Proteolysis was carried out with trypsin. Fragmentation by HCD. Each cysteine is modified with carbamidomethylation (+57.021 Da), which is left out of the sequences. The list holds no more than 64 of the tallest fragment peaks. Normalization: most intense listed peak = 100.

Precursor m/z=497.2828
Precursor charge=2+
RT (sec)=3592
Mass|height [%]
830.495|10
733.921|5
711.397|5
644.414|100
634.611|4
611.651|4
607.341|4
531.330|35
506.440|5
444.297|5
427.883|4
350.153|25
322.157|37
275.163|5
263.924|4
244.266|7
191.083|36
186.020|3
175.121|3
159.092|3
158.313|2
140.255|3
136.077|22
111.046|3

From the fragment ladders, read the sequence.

For the precursor at m/z 497.2828 in charge state 2+, the neutral mass is 992.551 Da.

y ladder, read from the C-terminal end, beginning with water plus a proton (19.018):
y1 175.121: +156.103 = R
y ion 444.297: +269.176 = a gap consistent with L/I + R
y ion 531.330: +87.033 = S
y ion 644.414: +113.084 = L/I
y ion 830.495: +186.081 = W
From the final y ion to the full peptide (MH+): 163.06 = Y

Result: YWLS[269.176]R, incomplete where a mass is shown. Read L as L or I.

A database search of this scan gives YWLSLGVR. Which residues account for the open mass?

269.176 Da is LGV, whose residues add up to 269.174.
Whole peptide: calculated 992.544 Da, measured 992.551.

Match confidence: very high, 99%
Identified fragments:
136.077 imm(Y)
159.092 imm(W)
175.121 y(1)
322.157 a(2)
350.153 b(2)
444.297 y(4)
531.330 y(5)
644.414 y(6)
830.495 y(7)